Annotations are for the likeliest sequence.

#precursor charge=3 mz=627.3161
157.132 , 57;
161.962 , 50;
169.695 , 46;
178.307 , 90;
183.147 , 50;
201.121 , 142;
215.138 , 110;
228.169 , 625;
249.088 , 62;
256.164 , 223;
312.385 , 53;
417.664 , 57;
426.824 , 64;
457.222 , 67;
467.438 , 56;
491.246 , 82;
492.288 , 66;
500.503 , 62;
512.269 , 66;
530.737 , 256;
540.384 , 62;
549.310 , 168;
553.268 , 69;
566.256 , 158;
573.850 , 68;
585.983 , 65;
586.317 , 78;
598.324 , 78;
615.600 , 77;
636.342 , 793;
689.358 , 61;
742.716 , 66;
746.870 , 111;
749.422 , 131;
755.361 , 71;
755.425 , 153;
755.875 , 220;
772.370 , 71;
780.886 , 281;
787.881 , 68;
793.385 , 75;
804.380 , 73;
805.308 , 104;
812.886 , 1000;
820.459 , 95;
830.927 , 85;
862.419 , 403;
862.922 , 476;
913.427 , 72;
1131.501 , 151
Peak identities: y14²⁺ (812.886), y6 (636.342), a2 (228.169), y15²⁺ M+1 (862.922), y15²⁺ (862.419), y14-CH4SO²⁺ (780.886), b8²⁺ (530.737), b2 (256.164), y5 (549.310), b9²⁺ (566.256), b9 (1131.501), int. IS (201.121), y7 (749.422), y8 (820.459), y14-NH3²⁺ (804.380), b7 (913.427), b7²⁺ (457.222), y4 (492.288)
Best match: [Carbamidomethyl]-VVDEREQM[Oxidation]AISGGFIR
Conf.: likely, 65%
Also possible: nothing close
Precursor neutral mass: 1878.926 Da

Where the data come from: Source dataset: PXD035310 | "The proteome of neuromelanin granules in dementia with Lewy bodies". organism=Homo sapiens. The proteins underwent trypsin digestion. Fragmentation by HCD; spectra measured on Orbitrap Fusion Lumos.